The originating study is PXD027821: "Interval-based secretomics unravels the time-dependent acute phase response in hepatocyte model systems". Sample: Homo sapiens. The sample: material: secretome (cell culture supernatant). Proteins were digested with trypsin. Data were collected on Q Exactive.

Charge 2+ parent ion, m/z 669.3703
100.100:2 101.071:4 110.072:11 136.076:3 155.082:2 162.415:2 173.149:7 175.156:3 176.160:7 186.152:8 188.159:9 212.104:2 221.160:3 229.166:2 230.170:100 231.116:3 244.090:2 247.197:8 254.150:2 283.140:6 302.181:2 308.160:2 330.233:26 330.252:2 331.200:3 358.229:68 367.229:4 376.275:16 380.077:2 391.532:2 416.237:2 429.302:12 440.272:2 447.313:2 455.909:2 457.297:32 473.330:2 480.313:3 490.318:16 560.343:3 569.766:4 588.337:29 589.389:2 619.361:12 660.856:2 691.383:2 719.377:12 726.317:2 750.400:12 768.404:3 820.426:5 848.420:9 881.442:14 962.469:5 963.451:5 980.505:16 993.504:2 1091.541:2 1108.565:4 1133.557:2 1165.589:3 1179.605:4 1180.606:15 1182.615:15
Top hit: [TMT6plex]-QVMMENK[TMT6plex]
Match confidence: 99%
Chemical formula: C51[13C]8H102N12[15N]2O16S2; Calculated monoisotopic mass: 1336.7249 Da; Precursor mass error: +0.9 ppm; Explained intensity: 71%; Cleavages seen: 6 of 6; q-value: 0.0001; Neutral mass: 1336.726 Da; Residues the ladder does not order: none
Assigned peaks: imm Q at 101.07, cleaved tag at 230.17, int. VM at 231.12, int. EN at 244.09, a1 at 330.23, b1 at 358.23, y1 at 376.28, a2 at 429.30, b2-17 at 440.27, b2 at 457.30, y2 at 490.32, a3 at 560.34, b3 at 588.34, y3 at 619.36, parent-17^2 at 660.86, a4 at 691.38, b4 at 719.38, y4 at 750.40, a5 at 820.43, b5 at 848.42, y5 at 881.44, b6 at 962.47, y6 at 980.51